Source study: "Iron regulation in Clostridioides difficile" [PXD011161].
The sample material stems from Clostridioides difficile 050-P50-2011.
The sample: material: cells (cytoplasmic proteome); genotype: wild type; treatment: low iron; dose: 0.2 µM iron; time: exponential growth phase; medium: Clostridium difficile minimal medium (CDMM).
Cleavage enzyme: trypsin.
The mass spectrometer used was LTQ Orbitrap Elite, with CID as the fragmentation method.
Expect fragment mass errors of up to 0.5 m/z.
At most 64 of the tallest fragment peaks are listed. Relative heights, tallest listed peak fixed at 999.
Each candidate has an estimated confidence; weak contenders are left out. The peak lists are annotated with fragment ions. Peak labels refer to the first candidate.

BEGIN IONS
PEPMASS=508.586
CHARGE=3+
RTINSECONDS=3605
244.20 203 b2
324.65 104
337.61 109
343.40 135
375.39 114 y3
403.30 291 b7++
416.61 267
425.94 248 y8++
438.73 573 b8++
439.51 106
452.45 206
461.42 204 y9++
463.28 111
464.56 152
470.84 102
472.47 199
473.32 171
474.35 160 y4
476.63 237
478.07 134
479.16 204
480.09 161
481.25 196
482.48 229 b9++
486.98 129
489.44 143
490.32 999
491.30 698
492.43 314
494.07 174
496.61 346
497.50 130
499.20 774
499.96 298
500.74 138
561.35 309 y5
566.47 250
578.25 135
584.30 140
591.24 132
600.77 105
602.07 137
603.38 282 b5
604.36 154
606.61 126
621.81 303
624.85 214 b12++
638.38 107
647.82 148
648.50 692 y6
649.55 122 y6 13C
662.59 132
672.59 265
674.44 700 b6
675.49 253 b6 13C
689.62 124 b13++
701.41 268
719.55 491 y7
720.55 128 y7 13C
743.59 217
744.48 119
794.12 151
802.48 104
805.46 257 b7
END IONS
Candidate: DQM(+15.99)LVAMASSVVEK
Conf.: very strong
Mods: oxidation on M3 | Formula: C63H110N16O23S2 | Matched intensity: 37% | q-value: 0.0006 | Measured neutral mass: 1522.736 Da | Order not fixed by the main ion series: D1-Q2, M3-V5